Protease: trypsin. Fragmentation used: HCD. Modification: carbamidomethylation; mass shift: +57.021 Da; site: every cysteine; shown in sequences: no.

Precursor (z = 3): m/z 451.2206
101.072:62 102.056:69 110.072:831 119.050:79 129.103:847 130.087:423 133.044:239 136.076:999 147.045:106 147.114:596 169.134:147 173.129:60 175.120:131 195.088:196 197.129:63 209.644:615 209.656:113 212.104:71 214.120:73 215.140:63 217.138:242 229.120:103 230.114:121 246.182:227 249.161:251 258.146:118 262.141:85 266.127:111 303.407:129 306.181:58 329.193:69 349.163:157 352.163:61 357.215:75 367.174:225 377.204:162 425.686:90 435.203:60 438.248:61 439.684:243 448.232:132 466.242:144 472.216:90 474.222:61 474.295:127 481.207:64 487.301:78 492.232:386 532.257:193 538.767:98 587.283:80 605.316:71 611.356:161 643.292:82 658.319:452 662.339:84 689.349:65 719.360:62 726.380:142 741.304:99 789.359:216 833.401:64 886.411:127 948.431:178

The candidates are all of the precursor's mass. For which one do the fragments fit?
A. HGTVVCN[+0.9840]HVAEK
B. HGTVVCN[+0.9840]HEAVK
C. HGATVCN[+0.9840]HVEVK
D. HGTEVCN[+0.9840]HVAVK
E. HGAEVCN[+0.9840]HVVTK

The answer is C. b and y ions matched in the spectrum: 2 for A, 3 for B, 13 for C, 3 for D and 3 for E.

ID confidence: 99%
Ions assigned: 102.056: imm(E), 110.072: imm(H), 129.103: y1-H2O, 130.087: y1-NH3, 133.044: imm(C(cam)), 147.114: y1, 195.088: b2, 212.104: internal GAT-H2O, 230.114: internal GAT, 246.182: y2, 266.127: b3, 306.181: y5^2, 349.163: b4-H2O, 352.163: internal N[+0.9840]HV, 357.215: y3-H2O, 367.174: b4, 438.248: a5, 439.684: b8^2, 448.232: b5-H2O, 466.242: b5, 474.295: y4, 481.207: internal N[+0.9840]HVE, 611.356: y5, 726.380: y6, 741.304: b7, 886.411: y7